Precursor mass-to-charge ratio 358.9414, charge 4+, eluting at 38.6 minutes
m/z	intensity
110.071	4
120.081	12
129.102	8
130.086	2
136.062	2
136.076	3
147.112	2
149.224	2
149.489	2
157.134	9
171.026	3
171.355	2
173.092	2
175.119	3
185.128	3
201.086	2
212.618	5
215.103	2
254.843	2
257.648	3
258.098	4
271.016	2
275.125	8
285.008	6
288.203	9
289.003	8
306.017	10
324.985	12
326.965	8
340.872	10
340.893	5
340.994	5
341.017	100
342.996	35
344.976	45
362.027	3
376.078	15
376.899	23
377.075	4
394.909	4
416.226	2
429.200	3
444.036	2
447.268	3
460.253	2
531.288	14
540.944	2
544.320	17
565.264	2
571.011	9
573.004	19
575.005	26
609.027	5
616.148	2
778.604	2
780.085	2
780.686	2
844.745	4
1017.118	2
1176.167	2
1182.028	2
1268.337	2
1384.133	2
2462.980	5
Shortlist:
1. HHPGIAEFPSRGK - 90%
PTMs: none
Calculated mass: 1431.7371 Da
Bonds covered: 6 of 12
Species: Homo sapiens
Matched peaks: 110.071 is immonium H, 120.081 is immonium F, 129.102 is y1-H2O, 130.086 is y1-NH3, 147.112 is y1, 215.103 is b4++, 275.125 is b2, 429.200 is b4, 447.268 is y4, 531.288 is y10++, 544.320 is y5

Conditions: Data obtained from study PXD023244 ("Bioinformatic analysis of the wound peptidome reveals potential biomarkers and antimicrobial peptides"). Species sampled: Homo sapiens. The study characterizes the low molecular weight peptidome of human wound fluids (sterile acute drainage fluid after mastectomy, and dressing fluid from non-infected and infected facial skin graft wounds) to find biomarkers and antimicrobial peptides. Sample conditions: material: wound fluid; method: Q Exactive HF-X, label free, data-dependent acquisition. Protease treatment was omitted before the peptides were measured.